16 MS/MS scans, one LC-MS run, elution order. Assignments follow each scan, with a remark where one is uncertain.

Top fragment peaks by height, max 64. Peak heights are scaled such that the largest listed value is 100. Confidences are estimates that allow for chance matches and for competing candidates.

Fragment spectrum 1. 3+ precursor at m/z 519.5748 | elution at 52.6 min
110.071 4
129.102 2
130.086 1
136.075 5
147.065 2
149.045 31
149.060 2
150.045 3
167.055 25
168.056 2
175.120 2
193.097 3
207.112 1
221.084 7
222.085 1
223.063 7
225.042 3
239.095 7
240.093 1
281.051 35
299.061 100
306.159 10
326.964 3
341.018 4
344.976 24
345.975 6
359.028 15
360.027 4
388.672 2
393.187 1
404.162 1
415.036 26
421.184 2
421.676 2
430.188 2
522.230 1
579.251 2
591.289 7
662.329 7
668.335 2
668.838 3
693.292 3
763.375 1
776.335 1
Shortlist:
* [+26.0157]-AAHSEGNTTAGLDMR [35%]
Fragment ions: 110.071: imm. H | 175.120: y1 | 306.159: b3 | 388.672: b8-H2O++ | 393.187: b4 | 404.162: y3-NH3 | 421.184: y3 | 522.230: b5 | 579.251: b6 | 591.289: y5 | 662.329: y6 | 693.292: b7 | 763.375: y7 | 776.335: b8-H2O

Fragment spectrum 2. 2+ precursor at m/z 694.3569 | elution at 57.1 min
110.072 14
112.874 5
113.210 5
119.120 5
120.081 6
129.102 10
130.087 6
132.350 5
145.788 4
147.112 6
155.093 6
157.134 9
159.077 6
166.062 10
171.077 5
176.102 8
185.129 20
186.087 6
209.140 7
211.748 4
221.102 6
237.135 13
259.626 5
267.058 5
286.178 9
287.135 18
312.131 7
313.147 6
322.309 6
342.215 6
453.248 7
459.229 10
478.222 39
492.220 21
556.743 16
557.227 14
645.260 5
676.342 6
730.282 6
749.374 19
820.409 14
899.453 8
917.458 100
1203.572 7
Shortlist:
* LATGQPAGSEDLTK [90%]
PTMs: none | Mass error: +0.1 ppm | Share of listed intensity explained: 51% | Bonds covered: 6 of 13 | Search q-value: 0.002
Fragment ions: 129.102: y1-H2O | 130.087: y1-NH3 | 147.112: y1 | 157.134: a2 | 159.077: int. TG | 185.129: b2 | 186.087: int. GQ | 286.178: b3 | 287.135: int. TGQ | 453.248: b5-H2O | 459.229: y9++ | 749.374: y7 | 820.409: y8 | 899.453: y9-H2O | 917.458: y9 | 1203.572: y12

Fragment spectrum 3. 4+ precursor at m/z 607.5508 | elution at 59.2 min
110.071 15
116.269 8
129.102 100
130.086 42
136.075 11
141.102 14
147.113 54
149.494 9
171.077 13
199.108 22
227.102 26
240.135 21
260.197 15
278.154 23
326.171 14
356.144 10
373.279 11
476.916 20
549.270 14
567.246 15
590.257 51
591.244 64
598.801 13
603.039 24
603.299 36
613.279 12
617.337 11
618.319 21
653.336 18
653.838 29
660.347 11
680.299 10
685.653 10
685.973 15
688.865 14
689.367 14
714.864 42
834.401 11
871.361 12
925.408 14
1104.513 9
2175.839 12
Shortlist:
* [+26.0157]-EAEKEEEKPEVENDKEDLLK [40%]
Fragment ions: 129.102: y1-H2O | 130.086: y1-NH3 | 147.113: y1 | 199.108: a2 | 227.102: b2 | 260.197: y2 | 326.171: int. PEV | 356.144: b3 | 373.279: y3 | 476.916: y12+++ | 603.039: precursor-H2O++++ | 603.299: precursor-NH3++++ | 613.279: b5 | 714.864: y12++ | 871.361: b7

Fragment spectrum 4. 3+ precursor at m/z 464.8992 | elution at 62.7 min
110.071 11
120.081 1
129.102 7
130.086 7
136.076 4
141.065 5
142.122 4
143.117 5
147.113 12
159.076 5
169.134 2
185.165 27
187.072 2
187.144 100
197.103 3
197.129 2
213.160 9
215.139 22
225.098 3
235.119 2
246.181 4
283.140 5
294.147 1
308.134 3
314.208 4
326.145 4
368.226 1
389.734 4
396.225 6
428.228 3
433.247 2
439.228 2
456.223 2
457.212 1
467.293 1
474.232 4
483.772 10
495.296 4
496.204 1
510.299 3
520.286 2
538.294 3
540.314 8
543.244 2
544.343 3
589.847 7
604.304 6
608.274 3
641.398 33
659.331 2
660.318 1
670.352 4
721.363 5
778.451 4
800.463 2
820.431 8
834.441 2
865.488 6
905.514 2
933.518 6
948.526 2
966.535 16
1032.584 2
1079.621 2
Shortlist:
* [+26.0157]-KFGDPVVQSDM[+15.9949]K [25%]
Fragment ions: 120.081: imm. F | 129.102: y1-H2O | 130.086: y1-NH3 | 147.113: y1 | 294.147: y2 | 456.223: b4-H2O | 474.232: b4 | 496.204: y4 | 659.331: y6-CH4SO | 670.352: b6

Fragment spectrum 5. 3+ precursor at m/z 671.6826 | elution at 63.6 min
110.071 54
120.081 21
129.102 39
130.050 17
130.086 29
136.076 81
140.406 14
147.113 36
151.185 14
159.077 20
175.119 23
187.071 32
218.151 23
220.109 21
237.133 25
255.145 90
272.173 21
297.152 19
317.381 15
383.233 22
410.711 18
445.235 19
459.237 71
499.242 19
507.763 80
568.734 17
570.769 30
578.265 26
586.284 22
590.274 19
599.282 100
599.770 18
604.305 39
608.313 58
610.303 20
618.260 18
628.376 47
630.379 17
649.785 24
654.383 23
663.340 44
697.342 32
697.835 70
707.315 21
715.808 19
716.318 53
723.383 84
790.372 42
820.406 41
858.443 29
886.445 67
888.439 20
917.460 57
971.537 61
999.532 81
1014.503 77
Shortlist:
* [+57.0215]-RPPSDLYLPPPDHGAPAR [35%]
Fragment ions: 110.071: imm. H | 136.076: imm. Y | 175.119: y1 | 410.711: y8++ | 459.237: y9++ | 499.242: y10-NH3++ | 507.763: y10++ | 610.303: b5 | 723.383: b6 | 820.406: y8 | 886.445: b7 | 917.460: y9 | 971.537: a8 | 999.532: b8 | 1014.503: y10

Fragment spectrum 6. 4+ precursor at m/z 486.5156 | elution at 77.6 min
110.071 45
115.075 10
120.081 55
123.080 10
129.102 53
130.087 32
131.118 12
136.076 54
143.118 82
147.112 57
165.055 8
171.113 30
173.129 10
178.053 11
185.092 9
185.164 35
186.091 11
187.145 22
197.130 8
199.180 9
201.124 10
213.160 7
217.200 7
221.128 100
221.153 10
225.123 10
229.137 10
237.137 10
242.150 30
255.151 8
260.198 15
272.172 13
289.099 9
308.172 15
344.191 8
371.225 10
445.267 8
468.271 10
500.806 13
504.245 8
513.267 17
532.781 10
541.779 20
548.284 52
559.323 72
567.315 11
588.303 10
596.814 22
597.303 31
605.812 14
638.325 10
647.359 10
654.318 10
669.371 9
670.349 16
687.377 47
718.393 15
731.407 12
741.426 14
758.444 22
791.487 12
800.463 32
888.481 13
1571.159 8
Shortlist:
* [+57.0215]-LHSLVKPSVDYVC[+57.0215]QLK [80%]
* LH[+57.0215]SLVKPSVDYVC[+57.0215]QLK [5%]
Fragment ions (top candidate): 110.071: imm. H | 129.102: y1-H2O | 130.087: y1-NH3 | 136.076: imm. Y | 143.118: a1 | 147.112: y1 | 171.113: b1 | 260.198: y2 | 308.172: b2 | 371.225: y3-NH3 | 500.806: b9-H2O++ | 504.245: y8-NH3++ | 548.284: y4 | 567.315: b10++ | 647.359: y5 | 718.393: y12++

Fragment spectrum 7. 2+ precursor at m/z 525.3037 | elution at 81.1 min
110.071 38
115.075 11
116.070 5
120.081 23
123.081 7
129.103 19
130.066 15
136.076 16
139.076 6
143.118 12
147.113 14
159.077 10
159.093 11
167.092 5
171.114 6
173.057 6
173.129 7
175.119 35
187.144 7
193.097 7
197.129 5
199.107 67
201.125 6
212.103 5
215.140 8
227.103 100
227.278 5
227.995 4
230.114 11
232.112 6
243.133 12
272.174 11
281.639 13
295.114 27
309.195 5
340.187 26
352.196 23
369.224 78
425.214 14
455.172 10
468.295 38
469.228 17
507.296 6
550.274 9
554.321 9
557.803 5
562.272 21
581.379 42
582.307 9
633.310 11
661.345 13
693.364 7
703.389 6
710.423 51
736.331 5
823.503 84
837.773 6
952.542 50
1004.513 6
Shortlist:
* PELELVPPR [99%]
PTMs: none | Mass error: +1.1 ppm | Share of listed intensity explained: 61% | Bonds covered: 8 of 8 | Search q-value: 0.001
Fragment ions: 175.119: y1 | 197.129: int. VP | 199.107: a2 | 215.140: int. EL-CO | 227.103: b2 | 243.133: int. EL | 272.174: y2 | 340.187: b3 | 352.196: y3-NH3 | 369.224: y3 | 468.295: y4 | 469.228: b4 | 554.321: a5 | 581.379: y5 | 582.307: b5 | 710.423: y6 | 823.503: y7 | 952.542: y8

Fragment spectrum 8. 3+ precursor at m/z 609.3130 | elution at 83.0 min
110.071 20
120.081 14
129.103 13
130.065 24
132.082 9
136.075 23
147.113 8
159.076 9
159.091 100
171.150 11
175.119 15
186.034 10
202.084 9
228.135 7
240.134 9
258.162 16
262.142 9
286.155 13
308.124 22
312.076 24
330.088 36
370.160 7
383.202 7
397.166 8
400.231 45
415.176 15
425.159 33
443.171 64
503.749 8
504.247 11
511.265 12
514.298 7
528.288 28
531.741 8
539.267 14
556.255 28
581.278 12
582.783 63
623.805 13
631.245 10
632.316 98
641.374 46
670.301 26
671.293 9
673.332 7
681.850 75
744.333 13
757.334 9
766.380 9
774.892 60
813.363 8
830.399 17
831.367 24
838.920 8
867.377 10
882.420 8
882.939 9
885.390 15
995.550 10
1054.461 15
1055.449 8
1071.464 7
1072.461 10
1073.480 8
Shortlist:
* [+57.0215]-DYASHLSPGSIIQPQR [30%]
* DYASH[+57.0215]LSPGSIIQPQR [25%]
* D[+57.0215]YASHLSPGSIIQPQR [10%]
Fragment ions (top candidate): 110.071: imm. H | 136.075: imm. Y | 175.119: y1 | 286.155: y2-NH3 | 308.124: a2 | 383.202: y3-NH3 | 400.231: y3 | 511.265: y4-NH3 | 528.288: y4 | 631.245: b5 | 641.374: y5 | 744.333: b6 | 813.363: b7-H2O | 831.367: b7 | 995.550: y9 | 1054.461: b10-H2O | 1072.461: b10

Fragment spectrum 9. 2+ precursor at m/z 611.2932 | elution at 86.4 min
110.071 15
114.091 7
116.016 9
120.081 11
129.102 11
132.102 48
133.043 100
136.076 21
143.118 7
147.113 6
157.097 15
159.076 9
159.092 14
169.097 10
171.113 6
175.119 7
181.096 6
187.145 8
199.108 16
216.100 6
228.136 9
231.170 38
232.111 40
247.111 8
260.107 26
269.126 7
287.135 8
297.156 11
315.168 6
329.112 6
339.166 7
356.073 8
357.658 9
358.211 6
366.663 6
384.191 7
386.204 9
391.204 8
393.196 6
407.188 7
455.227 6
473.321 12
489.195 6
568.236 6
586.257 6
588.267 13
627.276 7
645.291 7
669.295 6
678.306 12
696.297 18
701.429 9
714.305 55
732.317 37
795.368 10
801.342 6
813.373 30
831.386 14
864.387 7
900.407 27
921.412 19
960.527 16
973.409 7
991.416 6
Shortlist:
* VGASASDGSVC[+57.0215]VL [99%]
PTMs: carbamidomethylation on C11 | Mass error: +0.9 ppm | Share of listed intensity explained: 51% | Bonds covered: 10 of 12 | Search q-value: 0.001
Fragment ions: 114.091: y1-H2O | 129.102: a2 | 132.102: y1 | 133.043: imm. C(cam) | 157.097: b2 | 216.100: int. GAS | 228.136: b3 | 231.170: y2 | 287.135: int. GASA | 297.156: b4-H2O | 315.168: b4 | 358.211: a5 | 386.204: b5 | 391.204: y3 | 455.227: b6-H2O | 588.267: b7 | 627.276: b8-H2O | 645.291: b8 | 714.305: b9-H2O | 732.317: b9 | 813.373: b10-H2O | 831.386: b10 | 973.409: b11-H2O | 991.416: b11

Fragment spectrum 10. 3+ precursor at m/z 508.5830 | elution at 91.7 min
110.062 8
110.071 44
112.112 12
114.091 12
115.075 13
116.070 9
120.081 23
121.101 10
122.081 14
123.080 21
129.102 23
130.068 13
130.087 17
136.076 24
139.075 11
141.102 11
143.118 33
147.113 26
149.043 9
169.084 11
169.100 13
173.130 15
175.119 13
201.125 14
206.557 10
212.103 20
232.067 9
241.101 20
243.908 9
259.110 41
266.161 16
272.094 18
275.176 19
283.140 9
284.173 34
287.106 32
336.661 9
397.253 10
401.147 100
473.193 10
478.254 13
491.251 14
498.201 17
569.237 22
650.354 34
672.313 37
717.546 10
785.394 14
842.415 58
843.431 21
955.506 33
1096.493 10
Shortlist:
* [+26.0157]-EMNPALGIDC[+57.0215]LHK [90%]
PTMs: an acetaldehyde adduct on the N-terminus and carbamidomethylation on C10 | Mass error: -0.0 ppm | Share of listed intensity explained: 55% | Bonds covered: 10 of 12 | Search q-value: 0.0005
Fragment ions: 110.071: imm. H | 129.102: y1-H2O | 130.087: y1-NH3 | 147.113: y1 | 212.103: int. NP | 259.110: a2 | 266.161: y2-H2O | 283.140: int. NPA | 284.173: y2 | 287.106: b2 | 336.661: y5++ | 397.253: y3 | 401.147: b3 | 478.254: y8++ | 498.201: b4 | 569.237: b5 | 672.313: y5 | 785.394: y6 | 842.415: y7 | 955.506: y8

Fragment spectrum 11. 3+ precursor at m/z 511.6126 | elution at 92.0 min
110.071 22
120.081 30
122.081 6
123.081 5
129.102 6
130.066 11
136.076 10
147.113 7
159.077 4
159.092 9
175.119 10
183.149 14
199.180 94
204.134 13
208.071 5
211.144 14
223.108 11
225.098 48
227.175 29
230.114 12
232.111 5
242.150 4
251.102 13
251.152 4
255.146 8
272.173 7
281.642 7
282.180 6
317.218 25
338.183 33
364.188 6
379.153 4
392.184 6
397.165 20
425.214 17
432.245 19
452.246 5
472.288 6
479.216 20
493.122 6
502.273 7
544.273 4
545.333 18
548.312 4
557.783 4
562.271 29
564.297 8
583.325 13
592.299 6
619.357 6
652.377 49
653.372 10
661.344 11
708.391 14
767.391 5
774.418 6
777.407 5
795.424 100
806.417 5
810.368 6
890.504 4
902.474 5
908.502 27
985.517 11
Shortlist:
* SHIPLAFDPT[-18.0106]SIPR [85%]
PTMs: dehydration on T10 | Mass error: +0.8 ppm | Share of listed intensity explained: 25% | Bonds covered: 8 of 13 | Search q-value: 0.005
Fragment ions: 110.071: imm. H | 120.081: imm. F | 175.119: y1 | 225.098: b2 | 255.146: y2-NH3 | 272.173: y2 | 282.180: int. PLA | 338.183: b3 | 472.288: y4 | 544.273: int. PLAFD | 619.357: b6 | 652.377: y6 | 985.517: y9

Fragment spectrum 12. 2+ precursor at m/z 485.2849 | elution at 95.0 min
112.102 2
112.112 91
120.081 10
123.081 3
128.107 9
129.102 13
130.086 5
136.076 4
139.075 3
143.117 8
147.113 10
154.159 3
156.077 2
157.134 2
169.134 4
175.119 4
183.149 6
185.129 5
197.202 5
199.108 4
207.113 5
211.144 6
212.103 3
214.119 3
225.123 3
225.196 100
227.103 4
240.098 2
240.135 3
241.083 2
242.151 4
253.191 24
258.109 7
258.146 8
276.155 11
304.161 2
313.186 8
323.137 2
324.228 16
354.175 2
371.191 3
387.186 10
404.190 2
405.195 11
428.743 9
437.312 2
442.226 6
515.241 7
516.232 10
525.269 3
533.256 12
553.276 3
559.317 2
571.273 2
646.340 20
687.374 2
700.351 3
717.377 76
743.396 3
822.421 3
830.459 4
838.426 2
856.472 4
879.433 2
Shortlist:
* [+26.0157]-LLALQEEK [85%]
PTMs: an acetaldehyde adduct on the N-terminus | Mass error: +1.0 ppm | Share of listed intensity explained: 77% | Bonds covered: 7 of 7 | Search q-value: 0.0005
Fragment ions: 112.112: a1 | 129.102: y1-H2O | 130.086: y1-NH3 | 147.113: y1 | 157.134: int. LA-CO | 185.129: int. LA | 225.196: a2 | 240.098: int. QE-H2O | 242.151: int. LQ | 253.191: b2 | 258.109: int. QE | 258.146: y2-H2O | 276.155: y2 | 313.186: int. ALQ | 324.228: b3 | 371.191: int. LQE | 387.186: y3-H2O | 405.195: y3 | 437.312: b4 | 442.226: int. ALQE | 515.241: y4-H2O | 516.232: y4-NH3 | 533.256: y4 | 646.340: y5 | 700.351: y6-NH3 | 717.377: y6 | 830.459: y7

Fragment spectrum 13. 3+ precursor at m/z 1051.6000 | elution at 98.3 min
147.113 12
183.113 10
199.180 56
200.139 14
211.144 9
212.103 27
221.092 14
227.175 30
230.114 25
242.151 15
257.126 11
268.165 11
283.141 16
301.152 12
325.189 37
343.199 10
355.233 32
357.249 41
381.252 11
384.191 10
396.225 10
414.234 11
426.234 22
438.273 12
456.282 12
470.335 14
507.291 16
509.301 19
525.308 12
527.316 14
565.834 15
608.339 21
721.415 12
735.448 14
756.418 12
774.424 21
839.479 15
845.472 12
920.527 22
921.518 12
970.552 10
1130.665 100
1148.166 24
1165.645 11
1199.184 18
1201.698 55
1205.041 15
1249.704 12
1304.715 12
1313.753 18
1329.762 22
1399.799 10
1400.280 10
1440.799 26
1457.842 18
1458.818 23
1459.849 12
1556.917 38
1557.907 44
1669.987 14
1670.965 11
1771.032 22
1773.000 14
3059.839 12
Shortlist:
* IIQTAQTTPVQTVTIVQQAPLGQHQLPIK selected as M+1 [85%]
PTMs: none | Share of listed intensity explained: 68% | Bonds covered: 18 of 28
Fragment ions: 147.113: y1 | 199.180: a2 | 211.144: int. PL | 212.103: int. QT-H2O | 227.175: b2 | 230.114: int. QT | 242.151: int. IQ | 257.126: int. QQ | 268.165: int. PLG | 283.141: int. QTA-H2O | 301.152: int. QTA | 325.189: int. PVQ | 343.199: int. IQT | 355.233: b3 | 357.249: y3 | 396.225: int. PLGQ | 414.234: int. IQTA | 426.234: int. TPVQ | 438.273: b4-H2O | 456.282: b4 | 470.335: y4 | 509.301: b5-H2O | 527.316: b5 | 565.834: y10++ | 735.448: y6 | 756.418: b7 | 920.527: y8 | 1130.665: y10 | 1148.166: y21++ | 1201.698: y11 | 1304.715: y24-NH3++ | 1329.762: y12 | 1440.799: y13-NH3 | 1457.842: y13 | 1556.917: y14 | 1669.987: y15 | 1771.032: y16

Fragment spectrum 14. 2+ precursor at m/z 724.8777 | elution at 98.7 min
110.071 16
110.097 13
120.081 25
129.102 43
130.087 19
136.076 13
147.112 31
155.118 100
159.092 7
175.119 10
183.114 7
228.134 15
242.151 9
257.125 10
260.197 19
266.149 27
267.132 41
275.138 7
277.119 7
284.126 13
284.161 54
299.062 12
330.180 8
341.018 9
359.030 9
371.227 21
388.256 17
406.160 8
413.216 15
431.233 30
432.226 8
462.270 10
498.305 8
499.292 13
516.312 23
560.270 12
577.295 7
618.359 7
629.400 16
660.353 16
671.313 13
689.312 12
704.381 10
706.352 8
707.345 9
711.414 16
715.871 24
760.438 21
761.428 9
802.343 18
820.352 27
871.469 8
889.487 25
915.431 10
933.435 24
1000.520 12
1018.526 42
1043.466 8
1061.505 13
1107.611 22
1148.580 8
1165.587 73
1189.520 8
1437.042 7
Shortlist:
* [+26.0157]-EKFEEMIQQIK [90%]
PTMs: an acetaldehyde adduct on the N-terminus | Mass error: +1.9 ppm | Share of listed intensity explained: 67% | Bonds covered: 9 of 10 | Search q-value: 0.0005
Fragment ions: 120.081: imm. F | 129.102: y1-H2O | 130.087: y1-NH3 | 147.112: y1 | 242.151: int. IQ | 257.125: int. QQ | 260.197: y2 | 266.149: b2-H2O | 267.132: b2-NH3 | 277.119: int. FE | 284.161: b2 | 371.227: y3-NH3 | 388.256: y3 | 406.160: int. FEE | 413.216: b3-H2O | 431.233: b3 | 498.305: y4-H2O | 499.292: y4-NH3 | 516.312: y4 | 560.270: b4 | 629.400: y5 | 671.313: b5-H2O | 689.312: b5 | 715.871: precursor-H2O++ | 760.438: y6 | 802.343: b6-H2O | 820.352: b6 | 871.469: y7-H2O | 889.487: y7 | 915.431: b7-H2O | 933.435: b7 | 1000.520: y8-H2O | 1018.526: y8 | 1061.505: b8 | 1148.580: y9-NH3 | 1165.587: y9

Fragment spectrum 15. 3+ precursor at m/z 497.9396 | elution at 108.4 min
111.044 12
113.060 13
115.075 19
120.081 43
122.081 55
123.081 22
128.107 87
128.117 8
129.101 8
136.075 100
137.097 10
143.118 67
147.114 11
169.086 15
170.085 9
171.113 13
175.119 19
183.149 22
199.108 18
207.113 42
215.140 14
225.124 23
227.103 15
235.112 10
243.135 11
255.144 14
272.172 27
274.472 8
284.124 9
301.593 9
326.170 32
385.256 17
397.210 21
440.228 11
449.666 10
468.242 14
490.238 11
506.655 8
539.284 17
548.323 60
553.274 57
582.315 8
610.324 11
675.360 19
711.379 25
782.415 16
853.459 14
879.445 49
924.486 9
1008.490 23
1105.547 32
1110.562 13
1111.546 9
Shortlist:
* GIPLDAAAAYYLPR selected as M+1 [99%]
PTMs: none | Share of listed intensity explained: 38% | Bonds covered: 10 of 13 | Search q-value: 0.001
Fragment ions: 136.075: imm. Y | 143.118: a2 | 171.113: b2 | 175.119: y1 | 255.144: y2-NH3 | 272.172: y2 | 326.170: int. PLD | 385.256: y3 | 397.210: int. PLDA | 539.284: int. PLDAAA | 548.323: y4 | 711.379: y5 | 782.415: y6 | 853.459: y7 | 924.486: y8 | 1110.562: y10

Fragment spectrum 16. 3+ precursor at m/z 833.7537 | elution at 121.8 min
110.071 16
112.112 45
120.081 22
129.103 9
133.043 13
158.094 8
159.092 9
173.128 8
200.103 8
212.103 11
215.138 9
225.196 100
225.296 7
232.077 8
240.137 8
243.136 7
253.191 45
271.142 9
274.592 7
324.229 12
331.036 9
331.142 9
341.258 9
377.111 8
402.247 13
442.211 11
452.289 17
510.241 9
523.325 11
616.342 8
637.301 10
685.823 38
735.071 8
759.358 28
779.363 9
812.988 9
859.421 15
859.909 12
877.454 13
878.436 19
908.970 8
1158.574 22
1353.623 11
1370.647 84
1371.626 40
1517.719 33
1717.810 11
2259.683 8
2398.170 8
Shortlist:
* [+26.0157]-LIAQAC[+57.0215]VSIFPDSGHFNVDNIR [85%]
PTMs: an acetaldehyde adduct on the N-terminus and carbamidomethylation on C6 | Mass error: +0.7 ppm | Share of listed intensity explained: 70% | Bonds covered: 12 of 21 | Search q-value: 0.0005
Fragment ions: 110.071: imm. H | 112.112: a1 | 120.081: imm. F | 133.043: imm. C(cam) | 158.094: y1-NH3 | 200.103: int. AQ | 225.196: a2 | 232.077: int. AC[+57.0215] | 253.191: b2 | 271.142: int. AQA | 324.229: b3 | 331.142: int. AC[+57.0215]V | 402.247: y3 | 452.289: b4 | 523.325: b5 | 616.342: y5 | 637.301: y11++ | 685.823: y12++ | 759.358: y13++ | 859.421: y15++ | 877.454: y7 | 1158.574: y10 | 1353.623: y12-NH3 | 1370.647: y12 | 1517.719: y13

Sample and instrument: Cleavage enzyme: trypsin. Fragmentation mode: HCD.